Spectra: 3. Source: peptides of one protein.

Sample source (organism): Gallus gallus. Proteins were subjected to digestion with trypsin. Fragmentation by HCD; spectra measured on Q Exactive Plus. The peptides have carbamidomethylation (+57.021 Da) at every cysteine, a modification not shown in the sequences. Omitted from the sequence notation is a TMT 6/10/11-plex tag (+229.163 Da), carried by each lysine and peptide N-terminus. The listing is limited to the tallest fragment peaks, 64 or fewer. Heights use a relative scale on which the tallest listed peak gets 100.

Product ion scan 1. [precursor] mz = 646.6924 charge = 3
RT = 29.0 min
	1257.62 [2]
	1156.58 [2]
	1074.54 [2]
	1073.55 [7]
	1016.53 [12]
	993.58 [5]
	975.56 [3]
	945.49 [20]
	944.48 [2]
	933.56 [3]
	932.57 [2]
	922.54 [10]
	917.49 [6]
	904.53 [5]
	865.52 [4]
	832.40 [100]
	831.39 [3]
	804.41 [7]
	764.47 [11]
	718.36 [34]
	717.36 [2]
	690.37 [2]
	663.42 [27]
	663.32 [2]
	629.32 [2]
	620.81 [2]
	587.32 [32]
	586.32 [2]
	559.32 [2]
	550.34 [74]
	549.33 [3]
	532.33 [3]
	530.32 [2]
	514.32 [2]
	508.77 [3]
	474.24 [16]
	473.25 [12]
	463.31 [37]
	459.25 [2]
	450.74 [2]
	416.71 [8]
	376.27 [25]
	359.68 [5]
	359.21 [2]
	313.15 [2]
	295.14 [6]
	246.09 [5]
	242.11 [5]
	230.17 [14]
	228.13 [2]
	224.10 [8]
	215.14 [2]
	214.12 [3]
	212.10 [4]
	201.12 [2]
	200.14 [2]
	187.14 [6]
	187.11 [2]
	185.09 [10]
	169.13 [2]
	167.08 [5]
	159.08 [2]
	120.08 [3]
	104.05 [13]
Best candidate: EDLMNIAGTTLSSK (confidence 99%)
Fragment ions:
y1: 376.27
y2: 463.31
y3: 550.34
y4: 663.42
y5: 764.47
y6: 865.52
y7: 922.54
y8: 993.58
b1: 359.21
b2: 474.24
b3: 587.32
b4: 718.36
b5: 832.40
b6: 945.49
b7: 1016.53
b8: 1073.55
y3-H2O: 532.33
y7-H2O: 904.53
y8-H2O: 975.56
b9-H2O: 1156.58
a3: 559.32
a4: 690.37
a5: 804.41
a6: 917.49
internal GT: 159.08
internal TL-CO: 187.14
internal NI-CO: 200.14
internal LS: 201.12
internal TL: 215.14
internal NI: 228.13
internal MN: 246.09
Imm-M: 104.05
intact tag: 230.17

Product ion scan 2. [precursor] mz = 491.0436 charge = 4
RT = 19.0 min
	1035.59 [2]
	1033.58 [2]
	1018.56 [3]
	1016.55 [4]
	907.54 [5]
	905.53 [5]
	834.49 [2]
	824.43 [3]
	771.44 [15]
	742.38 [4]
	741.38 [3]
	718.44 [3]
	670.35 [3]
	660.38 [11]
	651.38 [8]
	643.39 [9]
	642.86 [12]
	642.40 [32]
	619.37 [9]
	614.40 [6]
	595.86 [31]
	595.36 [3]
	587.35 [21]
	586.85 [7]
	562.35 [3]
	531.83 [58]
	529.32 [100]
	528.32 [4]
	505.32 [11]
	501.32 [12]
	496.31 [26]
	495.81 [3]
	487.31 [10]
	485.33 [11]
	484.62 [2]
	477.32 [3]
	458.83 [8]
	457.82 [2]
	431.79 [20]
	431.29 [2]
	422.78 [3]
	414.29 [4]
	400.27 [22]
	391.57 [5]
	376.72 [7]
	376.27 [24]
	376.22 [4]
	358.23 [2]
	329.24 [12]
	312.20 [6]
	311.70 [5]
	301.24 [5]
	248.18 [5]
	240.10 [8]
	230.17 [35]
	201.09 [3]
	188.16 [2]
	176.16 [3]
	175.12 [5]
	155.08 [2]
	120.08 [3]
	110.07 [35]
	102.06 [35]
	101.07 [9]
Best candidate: VAEIEQAEKEK (confidence 99%)
Fragment ions:
y1: 376.27
y2: 505.32
y3++: 431.79
y4++: 496.31
y5++: 531.83
y6++: 595.86
y7++: 660.38
b1: 329.24
b2: 400.27
b3: 529.32
b4: 642.40
b5: 771.44
y2-H2O: 487.31
y3-H2O++: 422.78
y6-H2O++: 586.85
y6-NH3++: 587.35
y7-H2O++: 651.38
a1: 301.24
a3: 501.32
a4: 614.40
internal AE: 201.09
Imm-Q: 101.07
Imm-E: 102.06
intact tag: 230.17

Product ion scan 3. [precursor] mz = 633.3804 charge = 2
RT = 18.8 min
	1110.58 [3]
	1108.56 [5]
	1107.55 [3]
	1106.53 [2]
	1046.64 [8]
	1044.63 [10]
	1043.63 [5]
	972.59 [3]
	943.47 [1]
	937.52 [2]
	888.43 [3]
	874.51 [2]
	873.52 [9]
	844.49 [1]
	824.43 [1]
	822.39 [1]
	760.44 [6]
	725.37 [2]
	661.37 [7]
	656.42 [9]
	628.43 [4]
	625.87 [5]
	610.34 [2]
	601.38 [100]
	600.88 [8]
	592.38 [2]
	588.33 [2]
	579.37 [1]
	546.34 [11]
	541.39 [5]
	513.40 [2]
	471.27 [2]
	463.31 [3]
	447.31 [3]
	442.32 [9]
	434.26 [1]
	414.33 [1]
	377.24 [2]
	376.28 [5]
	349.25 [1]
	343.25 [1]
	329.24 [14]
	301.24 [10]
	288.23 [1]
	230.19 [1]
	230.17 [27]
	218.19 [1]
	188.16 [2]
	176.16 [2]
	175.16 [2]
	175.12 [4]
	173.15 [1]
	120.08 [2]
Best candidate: VLVDM[Oxidation]SK (confidence 99%)
Fragment ions:
y1: 376.28
y2: 463.31
y3: 610.34
y4: 725.37
y5: 824.43
y6: 937.52
b1: 329.24
b2: 442.32
b3: 541.39
b4: 656.42
y3-CH4SO: 546.34
y4-CH4SO: 661.37
y5-CH4SO: 760.44
y6-CH4SO: 873.52
a1: 301.24
a2: 414.33
a3: 513.40
a4: 628.43
precursor-CH4SO++: 601.38
intact tag: 230.17

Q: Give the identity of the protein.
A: T-complex protein 1 subunit beta (CCT2, A0A8V0YCP2).

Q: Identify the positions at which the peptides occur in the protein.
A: VLVDMSK (95-101), EDLMNIAGTTLSSK (169-182), VAEIEQAEKEK (276-286).

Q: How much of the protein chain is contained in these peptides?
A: A total of 32 of 547 residues (6%).